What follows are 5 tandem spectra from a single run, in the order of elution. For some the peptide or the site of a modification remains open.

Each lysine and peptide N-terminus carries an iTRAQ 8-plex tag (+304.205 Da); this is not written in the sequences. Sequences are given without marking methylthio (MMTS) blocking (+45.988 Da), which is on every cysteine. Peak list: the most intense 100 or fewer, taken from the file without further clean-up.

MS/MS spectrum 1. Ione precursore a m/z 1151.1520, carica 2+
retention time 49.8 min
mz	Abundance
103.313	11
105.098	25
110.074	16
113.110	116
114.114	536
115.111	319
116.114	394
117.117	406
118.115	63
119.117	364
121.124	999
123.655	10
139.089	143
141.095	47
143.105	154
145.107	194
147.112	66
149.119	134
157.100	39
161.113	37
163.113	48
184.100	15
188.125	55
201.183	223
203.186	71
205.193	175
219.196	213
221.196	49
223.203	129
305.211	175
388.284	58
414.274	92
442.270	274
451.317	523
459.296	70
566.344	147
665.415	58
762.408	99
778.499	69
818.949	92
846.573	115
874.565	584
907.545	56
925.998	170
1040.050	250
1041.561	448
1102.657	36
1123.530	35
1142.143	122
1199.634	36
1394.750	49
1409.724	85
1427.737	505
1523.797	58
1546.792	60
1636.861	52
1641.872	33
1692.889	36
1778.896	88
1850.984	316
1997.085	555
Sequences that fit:
1. HKPMYEEIAE(+14.02)K - 0.90
Mods: methylation on E10
Precursor neutral mass: 2300.289 Da
Annotated peaks:
ion	m/z
imm(H)	110.074
tag reporter	113.110
tag reporter	114.114
tag reporter	115.111
tag reporter	116.114
tag reporter	117.117
tag reporter	118.115
tag reporter	119.117
cleaved tag	305.211
a(1)	414.274
b(1)	442.270
y(1)	451.317
y(3)	665.415
b(7)²⁺	762.408
y(4)	778.499
b(8)²⁺	818.949
a(2)	846.573
b(2)	874.565
y(5)	907.545
b(10)²⁺	925.998
b(4)	1102.657
prec-H2O²⁺	1142.143
y(7)	1199.634
b(6)	1394.750
y(9)-H2O	1409.724
y(9)	1427.737
b(7)	1523.797
b(8)	1636.861
b(10)	1850.984

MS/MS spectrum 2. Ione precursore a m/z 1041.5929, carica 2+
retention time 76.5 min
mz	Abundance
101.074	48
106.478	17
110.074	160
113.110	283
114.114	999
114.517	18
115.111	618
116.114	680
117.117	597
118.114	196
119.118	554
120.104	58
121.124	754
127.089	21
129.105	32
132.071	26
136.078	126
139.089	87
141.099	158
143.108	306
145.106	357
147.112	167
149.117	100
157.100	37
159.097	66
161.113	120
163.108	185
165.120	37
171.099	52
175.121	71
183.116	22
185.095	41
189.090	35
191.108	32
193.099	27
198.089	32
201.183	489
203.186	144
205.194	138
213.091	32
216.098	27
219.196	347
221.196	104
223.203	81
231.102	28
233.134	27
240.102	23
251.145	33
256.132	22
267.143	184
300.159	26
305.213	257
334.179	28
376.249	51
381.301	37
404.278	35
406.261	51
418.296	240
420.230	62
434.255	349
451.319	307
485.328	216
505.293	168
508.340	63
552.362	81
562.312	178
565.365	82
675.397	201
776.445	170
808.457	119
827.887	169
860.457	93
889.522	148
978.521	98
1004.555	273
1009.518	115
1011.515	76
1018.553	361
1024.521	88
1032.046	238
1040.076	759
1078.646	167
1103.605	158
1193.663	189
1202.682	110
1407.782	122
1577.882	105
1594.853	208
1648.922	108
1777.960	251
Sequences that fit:
1. EAGITLN(+0.98)VVAEQTK - 0.99
Mods: deamidation on N7
Precursor neutral mass: 2081.171 Da
Annotated peaks:
ion	m/z
tag reporter	113.110
tag reporter	114.114
tag reporter	115.111
tag reporter	116.114
tag reporter	117.117
tag reporter	118.114
tag reporter	119.118
tag reporter	120.104
cleaved tag	305.213
a(1)	406.261
b(1)	434.255
y(1)	451.319
b(2)	505.293
y(2)	552.362
b(3)	562.312
b(4)	675.397
b(5)	776.445
b(6)	889.522
b(7)	1004.555
y(7)	1078.646
b(8)	1103.605
y(8)	1193.663
b(9)	1202.682
y(10)	1407.782
y(12)	1577.882
y(13)	1648.922

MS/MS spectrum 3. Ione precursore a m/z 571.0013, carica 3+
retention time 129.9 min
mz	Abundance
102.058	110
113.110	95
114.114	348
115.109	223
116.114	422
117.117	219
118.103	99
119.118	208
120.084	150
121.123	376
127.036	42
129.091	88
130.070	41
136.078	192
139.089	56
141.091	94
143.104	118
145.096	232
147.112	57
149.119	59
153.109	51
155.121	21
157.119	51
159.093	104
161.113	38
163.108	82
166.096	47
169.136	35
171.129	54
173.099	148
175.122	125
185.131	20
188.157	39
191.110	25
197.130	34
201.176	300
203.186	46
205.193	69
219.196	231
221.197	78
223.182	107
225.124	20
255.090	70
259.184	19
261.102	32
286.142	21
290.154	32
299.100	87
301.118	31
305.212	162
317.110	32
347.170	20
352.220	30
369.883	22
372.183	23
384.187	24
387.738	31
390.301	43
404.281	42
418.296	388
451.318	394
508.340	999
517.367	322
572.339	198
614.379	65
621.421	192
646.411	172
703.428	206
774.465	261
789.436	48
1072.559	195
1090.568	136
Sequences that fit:
1. LVEGAN(+0.98)GGSIGK - 0.90
Mods: deamidation on N6
Precursor neutral mass: 1709.982 Da
Annotated peaks:
ion	m/z
tag reporter	113.110
tag reporter	114.114
tag reporter	115.109
tag reporter	116.114
tag reporter	117.117
tag reporter	118.103
tag reporter	119.118
tag reporter	121.123
cleaved tag	305.212
internal N(+0.98)GGS	317.110
a(1)	390.301
b(1)	418.296
y(1)	451.318
y(2)	508.340
b(2)	517.367
y(3)	621.421
b(3)	646.411
b(4)	703.428
b(5)	774.465
b(9)-H2O	1072.559
b(9)	1090.568

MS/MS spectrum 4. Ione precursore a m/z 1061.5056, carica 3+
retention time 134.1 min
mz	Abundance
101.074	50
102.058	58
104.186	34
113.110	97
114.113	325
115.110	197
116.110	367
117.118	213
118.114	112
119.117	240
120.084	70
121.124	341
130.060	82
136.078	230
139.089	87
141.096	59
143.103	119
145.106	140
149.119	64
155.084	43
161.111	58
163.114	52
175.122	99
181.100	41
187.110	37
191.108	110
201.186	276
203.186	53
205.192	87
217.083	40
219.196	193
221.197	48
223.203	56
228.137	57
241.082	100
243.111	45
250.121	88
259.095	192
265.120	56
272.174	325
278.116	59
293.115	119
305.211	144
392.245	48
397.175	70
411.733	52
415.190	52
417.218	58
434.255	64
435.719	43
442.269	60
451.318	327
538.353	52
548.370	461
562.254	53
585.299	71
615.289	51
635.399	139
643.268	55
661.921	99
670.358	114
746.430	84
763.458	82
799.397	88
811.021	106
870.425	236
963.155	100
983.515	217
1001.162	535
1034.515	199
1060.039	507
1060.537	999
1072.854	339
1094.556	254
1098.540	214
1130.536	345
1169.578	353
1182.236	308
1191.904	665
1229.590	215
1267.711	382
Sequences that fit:
1. SFMEAIDAIDN(+0.98)GIN(+0.98)QYDTDQSPK - 0.50
2. SFMEAIDAIDN(+0.98)GINQ(+0.98)YDTDQSPK - 0.15
3. SFMEAIDAIDN(+0.98)GINQYDTDQSPK picked at isotope +1 - 0.10
Precursor neutral mass: 3181.495 Da
Annotated peaks (first sequence):
ion	m/z
tag reporter	113.110
tag reporter	114.113
tag reporter	115.110
tag reporter	116.110
tag reporter	117.118
tag reporter	118.114
tag reporter	119.117
imm(Y)	136.078
cleaved tag	305.211
b(1)	392.245
y(1)	451.318
y(2)	548.370
y(3)	635.399
b(3)	670.358
y(4)-NH3	746.430
y(4)	763.458
b(4)	799.397
b(5)	870.425
b(6)	983.515
y(7)	1094.556
b(7)	1098.540
b(8)	1169.578

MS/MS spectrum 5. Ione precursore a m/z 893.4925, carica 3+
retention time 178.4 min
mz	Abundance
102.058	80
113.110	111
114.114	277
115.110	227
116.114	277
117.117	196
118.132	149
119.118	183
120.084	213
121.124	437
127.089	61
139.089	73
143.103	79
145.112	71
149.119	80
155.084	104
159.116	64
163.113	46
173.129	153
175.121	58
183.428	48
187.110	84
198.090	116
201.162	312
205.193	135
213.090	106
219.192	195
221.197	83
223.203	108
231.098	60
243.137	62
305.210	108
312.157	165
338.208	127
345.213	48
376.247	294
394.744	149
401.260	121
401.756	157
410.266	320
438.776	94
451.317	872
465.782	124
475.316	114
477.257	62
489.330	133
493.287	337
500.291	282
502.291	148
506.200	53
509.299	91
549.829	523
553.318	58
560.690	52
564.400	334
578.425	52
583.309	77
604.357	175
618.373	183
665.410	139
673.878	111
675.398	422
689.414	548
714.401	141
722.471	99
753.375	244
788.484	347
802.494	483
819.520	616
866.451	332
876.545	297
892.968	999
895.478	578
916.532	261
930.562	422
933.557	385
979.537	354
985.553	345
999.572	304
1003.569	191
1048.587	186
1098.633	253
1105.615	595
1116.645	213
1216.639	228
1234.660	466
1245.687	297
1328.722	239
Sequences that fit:
1. AVEAIQSIETVEGNGGPGTIK - 0.90
Mods: only the fixed ones
Precursor neutral mass: 2677.456 Da
Annotated peaks:
ion	m/z
tag reporter	113.110
tag reporter	114.114
tag reporter	115.110
tag reporter	116.114
tag reporter	117.117
tag reporter	119.118
internal ET	231.098
cleaved tag	305.210
b(1)	376.247
y(5)-H2O²⁺	401.260
y(5)-NH3²⁺	401.756
y(5)²⁺	410.266
y(6)²⁺	438.776
y(1)	451.317
b(2)	475.316
y(2)	564.400
b(3)	604.357
b(4)	675.398
y(4)	722.471
b(5)	788.484
y(5)-NH3	802.494
y(5)	819.520
y(6)	876.545
b(6)	916.532
y(7)	933.557
b(7)-H2O	985.553
b(7)	1003.569
b(8)-H2O	1098.633
b(8)	1116.645
y(10)-NH3	1216.639
b(9)	1245.687
b(10)-H2O	1328.722

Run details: The study covers Lupinus albus and Lupinus mutabilis. The study asks how sugar starvation and asparagine feeding change the proteome of lupin embryonic axes, with a focus on lipid breakdown, peroxisomes and autophagy. Embryonic axes of white lupin and Andean lupin were isolated from imbibed seeds and cultured for 96 h in the dark on Heller medium with or without 60 mM sucrose, each with or without 35 mM asparagine. Proteins were compared by multiplexed iTRAQ labelling in three independent experiments. Recorded for this sample: material: embryonic axes; time: 96 h in vitro culture; medium: Heller medium. For digestion, trypsin was used. Spectra from Q Exactive.